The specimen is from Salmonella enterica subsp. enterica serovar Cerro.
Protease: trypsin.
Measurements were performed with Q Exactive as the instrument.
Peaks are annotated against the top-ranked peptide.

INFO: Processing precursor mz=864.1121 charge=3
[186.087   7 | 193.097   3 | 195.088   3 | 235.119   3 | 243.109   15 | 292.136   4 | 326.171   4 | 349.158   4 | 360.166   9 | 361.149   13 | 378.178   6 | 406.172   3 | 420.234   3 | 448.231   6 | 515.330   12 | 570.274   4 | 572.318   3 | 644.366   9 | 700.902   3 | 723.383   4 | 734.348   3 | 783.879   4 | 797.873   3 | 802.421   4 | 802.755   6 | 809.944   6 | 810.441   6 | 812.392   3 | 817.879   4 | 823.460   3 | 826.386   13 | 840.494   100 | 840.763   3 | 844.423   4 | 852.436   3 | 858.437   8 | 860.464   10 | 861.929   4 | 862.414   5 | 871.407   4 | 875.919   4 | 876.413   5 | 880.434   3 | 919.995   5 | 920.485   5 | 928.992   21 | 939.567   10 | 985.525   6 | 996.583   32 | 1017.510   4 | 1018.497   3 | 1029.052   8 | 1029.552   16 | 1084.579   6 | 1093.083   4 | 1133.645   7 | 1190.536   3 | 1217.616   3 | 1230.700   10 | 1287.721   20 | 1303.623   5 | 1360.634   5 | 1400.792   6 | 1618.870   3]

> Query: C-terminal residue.
Arginine (R)

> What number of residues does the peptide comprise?
Its length is 24 residues.

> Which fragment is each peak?
515.330 y(4), 644.366 y(5), 840.494 y(7), 939.567 y(8), 996.583 y(9), 1133.645 y(10), 1230.700 y(11), 1287.721 y(12), 1400.792 y(13), 700.902 y(13)²⁺, 1618.870 y(15), 809.944 y(15)²⁺, 860.464 y(16)²⁺, 928.992 y(17)²⁺, 985.525 y(18)²⁺, 1029.052 y(19)²⁺, 1093.083 y(20)²⁺, 802.421 y(22)³⁺, 186.087 b(2), 243.109 b(3), 406.172 b(4), 734.348 b(7), 871.407 b(8), 1190.536 b(11), 1303.623 b(12), 1360.634 b(13), 797.873 b(15)²⁺, 826.386 b(16)²⁺, 875.919 b(17)²⁺, 823.460 y(7)-NH3, 919.995 y(17)-H2O²⁺, 920.485 y(17)-NH3²⁺, 1084.579 y(20)-NH3²⁺, 817.879 b(16)-NH3²⁺, 378.178 a(4), 858.437 p-NH3³⁺, 195.088 HG internal, 235.119 PH internal, 326.171 PVE internal, 802.755 y(22)³⁺ isotope, 810.441 y(15)²⁺ isotope, 876.413 b(17)²⁺ isotope, 1029.552 y(19)²⁺ isotope

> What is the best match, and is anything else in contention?
ANGYQSLHTSMIGPHGVPVEVQIR (0.99)